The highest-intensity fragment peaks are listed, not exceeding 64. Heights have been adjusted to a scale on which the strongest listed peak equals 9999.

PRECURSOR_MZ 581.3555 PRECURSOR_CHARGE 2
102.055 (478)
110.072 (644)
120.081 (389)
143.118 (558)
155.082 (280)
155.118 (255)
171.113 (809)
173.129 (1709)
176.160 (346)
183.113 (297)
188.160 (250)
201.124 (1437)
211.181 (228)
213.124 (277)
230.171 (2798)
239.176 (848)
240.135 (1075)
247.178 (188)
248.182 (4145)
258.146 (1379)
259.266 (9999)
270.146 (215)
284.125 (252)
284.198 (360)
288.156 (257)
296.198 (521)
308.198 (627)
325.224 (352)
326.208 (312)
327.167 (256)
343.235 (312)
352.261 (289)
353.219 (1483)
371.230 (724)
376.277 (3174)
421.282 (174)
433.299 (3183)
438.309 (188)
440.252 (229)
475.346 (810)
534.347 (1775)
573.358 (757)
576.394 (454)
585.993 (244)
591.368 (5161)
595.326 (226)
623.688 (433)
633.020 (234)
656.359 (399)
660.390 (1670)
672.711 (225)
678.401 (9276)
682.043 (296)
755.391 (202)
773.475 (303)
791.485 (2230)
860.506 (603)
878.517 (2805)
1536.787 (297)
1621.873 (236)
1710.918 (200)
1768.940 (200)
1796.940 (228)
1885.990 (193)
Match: LGISLSGTGK(tmt), confident, 99%
Mods: a TMT 6/10/11-plex tag on K10 | Chemical formula: C48[13C]4H93N12[15N]O16 | Theoretical neutral mass: 1160.6968 Da | Error: -0.3 ppm | Matched intensity: 63% | Bonds covered: 8 of 9 | From protein: Small ribosomal subunit protein uS4 (rpsD, P21466) | Protein's organism: Bacillus subtilis | Order not shown by the fragments: L1-G2
Annotated peaks: a2 = 143.118, b2 = 171.113, int IS-CO = 173.129, int IS-H2O = 183.113, int IS = 201.124, whole tag = 230.171, int GIS-H2O = 240.135, int GIS = 258.146, int SLS-H2O = 270.146, b3 = 284.198, int SLS = 288.156, a4 = 343.235, b4-H2O = 353.219, b4 = 371.230, y1 = 376.277, y2 = 433.299, y3 = 534.347, y4-H2O = 573.358, y4 = 591.368, y5-H2O = 660.390, y5 = 678.401, y6-H2O = 773.475, y6 = 791.485, y7-H2O = 860.506, y7 = 878.517

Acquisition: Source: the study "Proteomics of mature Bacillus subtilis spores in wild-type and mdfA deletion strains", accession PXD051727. Taxonomy: Bacillus subtilis PY79. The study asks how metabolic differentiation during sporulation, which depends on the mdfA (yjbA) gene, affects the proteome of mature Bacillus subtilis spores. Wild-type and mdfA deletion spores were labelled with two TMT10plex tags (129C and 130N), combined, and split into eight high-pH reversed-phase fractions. Sample conditions: strain: PY79; material: mature spores; extract: high pH reversed-phase peptide fraction; fraction: 5. Proteolysis was carried out with trypsin. MS instrument: Orbitrap Fusion.